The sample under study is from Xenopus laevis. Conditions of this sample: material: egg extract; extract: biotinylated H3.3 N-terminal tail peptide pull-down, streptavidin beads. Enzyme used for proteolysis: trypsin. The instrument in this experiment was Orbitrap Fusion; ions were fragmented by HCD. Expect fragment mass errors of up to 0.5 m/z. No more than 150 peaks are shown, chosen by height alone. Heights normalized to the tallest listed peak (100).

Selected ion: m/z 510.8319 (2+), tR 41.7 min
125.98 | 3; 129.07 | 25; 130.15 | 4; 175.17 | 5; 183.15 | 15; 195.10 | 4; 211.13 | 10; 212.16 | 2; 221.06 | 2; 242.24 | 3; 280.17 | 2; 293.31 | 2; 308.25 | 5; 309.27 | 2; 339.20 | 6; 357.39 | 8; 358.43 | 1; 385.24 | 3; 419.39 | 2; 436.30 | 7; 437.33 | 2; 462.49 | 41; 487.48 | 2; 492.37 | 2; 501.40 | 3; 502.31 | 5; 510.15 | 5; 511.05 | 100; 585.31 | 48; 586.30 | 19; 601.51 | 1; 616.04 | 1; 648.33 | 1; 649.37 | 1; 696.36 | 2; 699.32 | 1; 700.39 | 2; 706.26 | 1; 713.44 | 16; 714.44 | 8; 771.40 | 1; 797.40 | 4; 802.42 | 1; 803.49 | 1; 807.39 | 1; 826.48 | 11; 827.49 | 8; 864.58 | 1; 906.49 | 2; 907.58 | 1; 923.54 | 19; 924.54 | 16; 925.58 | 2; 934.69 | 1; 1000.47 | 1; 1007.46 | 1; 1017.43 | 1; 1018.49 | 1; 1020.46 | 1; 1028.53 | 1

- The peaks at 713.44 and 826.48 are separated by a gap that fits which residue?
  The match is leucine or isoleucine (L/I): gap 113.04, residue mass 113.08.

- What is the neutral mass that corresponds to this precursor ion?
  Subtract 1.00728 from the m/z and multiply the result by 2: 1019.649 Da.

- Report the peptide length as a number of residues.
  9 residues.

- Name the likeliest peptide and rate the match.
  - PPIKPIISR, probability 0.99

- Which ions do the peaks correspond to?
  y1 (175.17); b2 (195.10); a3 (280.17); y5^2+ (293.31); b3 (308.25); y6^2+ (357.39); b4-NH3 (419.39); b4 (436.30); b4 isotope (437.33); y8^2+ (462.49); y5 (585.31); y5 isotope (586.30); y6-NH3 (696.36); y6 (713.44); y6 isotope (714.44); y7 (826.48); y8-NH3 (906.49); y8-NH3 isotope (907.58); y8 (923.54)

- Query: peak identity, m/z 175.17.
  The ion y1 accounts for m/z 175.17: the last residue (R), charge 1+.

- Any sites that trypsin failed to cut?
  No missed sites.

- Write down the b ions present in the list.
  b2, b3 and b4.

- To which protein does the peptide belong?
  Uncharacterized protein zpy1.L isoform X1 (zpy1.L, A0A8J0USK1), residues 682 to 690 (other genes whose proteins hold it: 4).